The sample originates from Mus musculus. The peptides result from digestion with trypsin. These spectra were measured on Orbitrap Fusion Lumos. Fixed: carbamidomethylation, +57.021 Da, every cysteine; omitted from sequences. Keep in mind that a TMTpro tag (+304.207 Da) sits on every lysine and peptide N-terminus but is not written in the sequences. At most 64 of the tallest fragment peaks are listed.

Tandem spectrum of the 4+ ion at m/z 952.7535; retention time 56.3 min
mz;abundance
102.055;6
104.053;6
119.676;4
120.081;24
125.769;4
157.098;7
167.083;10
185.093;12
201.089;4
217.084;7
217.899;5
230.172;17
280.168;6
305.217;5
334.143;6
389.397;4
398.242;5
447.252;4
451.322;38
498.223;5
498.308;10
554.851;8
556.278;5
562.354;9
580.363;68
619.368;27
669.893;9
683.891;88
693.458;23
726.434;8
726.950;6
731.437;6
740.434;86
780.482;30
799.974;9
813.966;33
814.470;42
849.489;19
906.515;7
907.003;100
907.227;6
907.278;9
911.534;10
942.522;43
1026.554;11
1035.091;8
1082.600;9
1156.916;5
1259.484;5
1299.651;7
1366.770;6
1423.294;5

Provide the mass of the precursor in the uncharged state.
The calculation (m/z − 1.00728) × 4 returns 3806.985 Da.

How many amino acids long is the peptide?
Length: 27 residues.

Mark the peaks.
y1 +K 451.322
y2 +E 580.363
y3 +I 693.458
y4 +S 780.482
y5 +M 911.534
y6 +D 1026.554
y9 +GDT 1299.651
b3 2+ +KEE 498.308
b4 2+ +L 554.851
b5 2+ +E 619.368
b6 +E 1366.770
b6 2+ 683.891
b7 2+ +L 740.434
b8 2+ +F 813.966
b9 2+ +A 849.489
b10 2+ +D 907.003
b11 2+ +A 942.522
y2-H2O 562.354
b7-H2O 2+ 731.437
b14-NH3 2+ 1082.600
int PS-CO 157.098
int PS-H2O 167.083
int PS 185.093
int AE 201.089
int DT 217.084
int FAD 334.143
imm(E) 102.055
imm(M) 104.053
imm(F) 120.081
cleaved tag 305.217
b8 2+ M+1 814.470

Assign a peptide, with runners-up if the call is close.
KEELEELFADAPSLGAEAGDTDMSIEK
Conf.: near certain, 99%

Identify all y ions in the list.
y1, y2, y3, y4, y5, y6 and y9.